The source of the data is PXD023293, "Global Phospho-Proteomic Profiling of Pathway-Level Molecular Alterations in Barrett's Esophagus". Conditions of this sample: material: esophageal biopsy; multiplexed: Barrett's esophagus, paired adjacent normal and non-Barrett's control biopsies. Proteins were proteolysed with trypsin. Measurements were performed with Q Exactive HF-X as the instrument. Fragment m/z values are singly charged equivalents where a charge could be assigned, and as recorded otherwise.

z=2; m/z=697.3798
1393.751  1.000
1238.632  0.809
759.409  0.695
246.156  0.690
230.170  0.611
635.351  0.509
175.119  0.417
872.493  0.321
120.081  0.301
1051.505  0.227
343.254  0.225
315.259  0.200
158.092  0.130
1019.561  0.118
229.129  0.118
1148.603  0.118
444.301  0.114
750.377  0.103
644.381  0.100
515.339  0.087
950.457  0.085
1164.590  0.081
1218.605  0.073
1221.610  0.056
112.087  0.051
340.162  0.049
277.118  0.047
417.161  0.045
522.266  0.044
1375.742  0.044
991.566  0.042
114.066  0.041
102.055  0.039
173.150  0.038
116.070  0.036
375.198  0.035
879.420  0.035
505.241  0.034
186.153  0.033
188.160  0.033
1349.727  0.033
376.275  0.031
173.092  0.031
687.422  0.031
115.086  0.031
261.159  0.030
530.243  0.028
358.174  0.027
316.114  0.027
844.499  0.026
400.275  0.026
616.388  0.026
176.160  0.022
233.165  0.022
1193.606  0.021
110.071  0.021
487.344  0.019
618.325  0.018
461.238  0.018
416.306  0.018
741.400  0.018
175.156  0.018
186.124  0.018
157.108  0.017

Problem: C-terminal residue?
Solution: Arginine, symbol R.

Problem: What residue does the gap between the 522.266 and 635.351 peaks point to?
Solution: The distance between the peaks is 113.085, which fits the residue mass of leucine or isoleucine (L/I), 113.084.

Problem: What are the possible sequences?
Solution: (tmt)-LTAEDLFEAR - 0.99

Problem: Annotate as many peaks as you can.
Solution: [(175.12, "y1"), (246.16, "y2"), (375.20, "y3"), (522.27, "y4"), (635.35, "y5"), (750.38, "y6"), (879.42, "y7"), (950.46, "y8"), (1051.51, "y9"), (343.25, "b1"), (444.30, "b2"), (515.34, "b3"), (644.38, "b4"), (759.41, "b5"), (872.49, "b6"), (1019.56, "b7"), (1148.60, "b8"), (157.11, "y1-H2O"), (158.09, "y1-NH3"), (229.13, "y2-NH3"), (358.17, "y3-NH3"), (505.24, "y4-NH3"), (618.33, "y5-NH3"), (741.40, "b5-H2O"), (315.26, "a1"), (416.31, "a2"), (487.34, "a3"), (616.39, "a4"), (844.50, "a6"), (991.57, "a7"), (1393.75, "prec"), (173.09, "TA internal"), (233.17, "LF-CO internal"), (261.16, "LF internal"), (277.12, "FE internal"), (316.11, "AED internal"), (417.16, "TAED internal"), (461.24, "LFEA internal"), (102.06, "imm E"), (112.09, "imm R-NH3"), (120.08, "imm F"), (230.17, "intact tag")]

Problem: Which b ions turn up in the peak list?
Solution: b1, b2, b3, b4, b5, b6, b7 and b8.